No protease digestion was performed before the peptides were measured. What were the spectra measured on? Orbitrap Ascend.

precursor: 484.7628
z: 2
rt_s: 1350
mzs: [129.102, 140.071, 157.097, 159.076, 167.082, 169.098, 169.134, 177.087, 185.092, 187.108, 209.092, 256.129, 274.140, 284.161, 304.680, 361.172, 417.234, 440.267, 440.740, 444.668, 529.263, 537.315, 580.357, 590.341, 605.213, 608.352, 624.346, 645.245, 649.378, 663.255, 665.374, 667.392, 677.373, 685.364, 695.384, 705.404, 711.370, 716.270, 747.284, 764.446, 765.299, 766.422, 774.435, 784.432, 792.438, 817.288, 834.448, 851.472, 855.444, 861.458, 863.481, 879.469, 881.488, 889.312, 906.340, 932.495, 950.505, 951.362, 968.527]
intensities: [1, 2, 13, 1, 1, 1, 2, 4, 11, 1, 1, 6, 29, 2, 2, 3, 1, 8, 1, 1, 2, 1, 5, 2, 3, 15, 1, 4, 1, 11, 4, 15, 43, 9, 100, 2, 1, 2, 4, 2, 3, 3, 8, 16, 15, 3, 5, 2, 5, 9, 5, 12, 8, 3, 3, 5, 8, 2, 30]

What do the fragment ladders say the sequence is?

Taking the precursor at m/z 484.7628 with its charge of 2+, we get a neutral mass of 967.511 Da.

y series, reading in from the C-terminus, initial value water plus a proton (19.018):
y2 177.087: +158.069 = perhaps A + S, or G + T (order unknown)
y3 274.140: +97.053 = P
y4 361.172: +87.032 = S
y6 529.263: +168.091 = perhaps A + P (order unknown)
y7 685.364: +156.101 = R
y8 784.432: +99.068 = V
y9 881.488: +97.056 = P
Gap between the last y ion and the whole peptide (MH+): 87.03 = S

Reading from the N-terminal end, the b series starts at a proton (1.007):
b2 185.092: +184.085 = perhaps P + S (order unknown)
b3 284.161: +99.069 = V
b4 440.267: +156.106 = R
b5 537.315: +97.048 = P
b6 608.352: +71.037 = A
b7 695.384: +87.032 = S
b8 792.438: +97.054 = P
b9 879.469: +87.031 = S
Remainder from the last b ion to MH+ minus water: 71.04 = A

The match is SPVRPASPSA (calculated mass 967.509 Da).

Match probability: 99%
Explained peaks:
157.10 → a2
159.08 → y2-H2O
167.08 → b2-H2O
169.10 → internal PA
177.09 → y2
185.09 → b2
256.13 → y3-H2O
274.14 → y3
284.16 → b3
304.68 → b6^2+
361.17 → y4
440.27 → b4
529.26 → y6
537.32 → b5
580.36 → a6
590.34 → b6-H2O
608.35 → b6
667.39 → a7
677.37 → b7-H2O
685.36 → y7
695.38 → b7
764.45 → a8
766.42 → y8-H2O
774.44 → b8-H2O
784.43 → y8
792.44 → b8
851.47 → a9
861.46 → b9-H2O
863.48 → y9-H2O
879.47 → b9
881.49 → y9